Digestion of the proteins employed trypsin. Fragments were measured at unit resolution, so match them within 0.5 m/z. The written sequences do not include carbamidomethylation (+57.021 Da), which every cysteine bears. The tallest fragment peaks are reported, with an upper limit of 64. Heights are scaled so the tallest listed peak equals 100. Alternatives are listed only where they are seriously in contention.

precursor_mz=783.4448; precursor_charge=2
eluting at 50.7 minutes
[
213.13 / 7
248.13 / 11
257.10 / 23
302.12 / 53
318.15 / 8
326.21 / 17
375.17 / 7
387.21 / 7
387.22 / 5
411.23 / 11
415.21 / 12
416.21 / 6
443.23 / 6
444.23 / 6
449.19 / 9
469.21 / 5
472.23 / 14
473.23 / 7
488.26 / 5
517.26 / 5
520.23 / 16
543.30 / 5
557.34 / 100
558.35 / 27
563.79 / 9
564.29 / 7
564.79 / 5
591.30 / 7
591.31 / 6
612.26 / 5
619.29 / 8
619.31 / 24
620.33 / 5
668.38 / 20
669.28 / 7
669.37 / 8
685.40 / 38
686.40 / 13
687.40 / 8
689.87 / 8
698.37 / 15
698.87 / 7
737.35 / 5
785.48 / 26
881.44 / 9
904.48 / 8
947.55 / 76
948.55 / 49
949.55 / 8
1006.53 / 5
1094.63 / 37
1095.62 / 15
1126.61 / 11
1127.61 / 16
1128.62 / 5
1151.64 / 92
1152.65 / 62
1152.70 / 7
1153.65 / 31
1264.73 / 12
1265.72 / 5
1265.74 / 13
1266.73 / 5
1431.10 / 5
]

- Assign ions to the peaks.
  y2 +TK = 248.13 | y5 +PLV = 557.34 | y6 +Q = 685.40 | y8 +YV = 947.55 | y9 +F = 1094.63 | y10 +G = 1151.64 | y11 +L = 1264.73 | y12++ +M = 698.37 | b3 +VAM = 302.12 | b4 +L = 415.21 | b5 +G = 472.23 | b6 +F = 619.31 | b8 +YV = 881.44 | y4-NH3 = 443.23 | y6-NH3 = 668.38 | a4 = 387.21 | a6 = 591.30 | y5 isotope = 558.35 | b6 isotope = 620.33 | y6-NH3 isotope = 669.28 | y6 isotope = 686.40 | y8 isotope = 948.55 | y9 isotope = 1095.62 | y10 isotope = 1152.65 | y11 isotope = 1265.72

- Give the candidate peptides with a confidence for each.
  #1 VAMLGFYVQPLVTK | 99%